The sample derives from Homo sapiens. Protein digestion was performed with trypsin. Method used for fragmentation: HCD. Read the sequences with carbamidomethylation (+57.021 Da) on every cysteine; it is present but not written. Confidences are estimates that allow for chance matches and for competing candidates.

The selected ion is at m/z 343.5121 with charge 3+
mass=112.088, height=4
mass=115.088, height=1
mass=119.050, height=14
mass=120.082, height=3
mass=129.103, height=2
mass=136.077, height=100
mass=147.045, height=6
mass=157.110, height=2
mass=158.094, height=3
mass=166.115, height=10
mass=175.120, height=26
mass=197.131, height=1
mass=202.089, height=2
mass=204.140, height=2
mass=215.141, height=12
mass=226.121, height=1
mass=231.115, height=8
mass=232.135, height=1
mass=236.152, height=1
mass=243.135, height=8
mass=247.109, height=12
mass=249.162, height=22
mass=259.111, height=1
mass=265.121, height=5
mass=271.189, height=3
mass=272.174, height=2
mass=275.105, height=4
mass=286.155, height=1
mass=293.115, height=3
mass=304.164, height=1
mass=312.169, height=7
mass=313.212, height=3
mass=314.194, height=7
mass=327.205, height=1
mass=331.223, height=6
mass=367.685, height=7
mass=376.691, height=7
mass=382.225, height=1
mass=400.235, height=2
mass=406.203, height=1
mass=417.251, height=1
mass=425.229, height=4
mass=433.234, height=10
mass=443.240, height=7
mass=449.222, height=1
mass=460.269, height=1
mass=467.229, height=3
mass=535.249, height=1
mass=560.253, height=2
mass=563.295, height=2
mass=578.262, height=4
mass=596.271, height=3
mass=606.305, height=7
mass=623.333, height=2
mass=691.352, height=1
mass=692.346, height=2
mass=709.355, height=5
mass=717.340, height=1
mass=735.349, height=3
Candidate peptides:
- YLEYERR (confident)
Mods: none
Mass error: +5.6 ppm
Explained intensity: 75%
From protein: Interferon regulatory factor 2-binding protein 1 (IRF2BP1, Q8IU81)
Protein positions: 315-321
Taxon: Homo sapiens
Observed mass: 1027.514 Da
Order not shown by the fragments: none
Ions assigned: 136.077 -> immonium Y, 175.120 -> y1, 249.162 -> a2, 215.141 -> internal-LE-CO, 166.115 -> y2 2+, 433.234 -> y6 2+, 243.135 -> internal-LE, 606.305 -> y4-NH3, 367.685 -> y5-H2O 2+, 443.240 -> y3-NH3, 312.169 -> y4 2+, 376.691 -> y5 2+, 314.194 -> y2-NH3, 331.223 -> y2, 265.121 -> internal-EY-CO, 112.088 -> immonium R-NH3, 275.105 -> internal-EY-H2O, 578.262 -> internal-EYER, 735.349 -> y5-NH3, 313.212 -> y2-H2O, 293.115 -> internal-EY, 158.094 -> y1-NH3, 623.333 -> y4, 157.110 -> y1-H2O, 406.203 -> b3, 460.269 -> y3, 286.155 -> internal-ER, 535.249 -> internal-LEYE, 449.222 -> internal-YER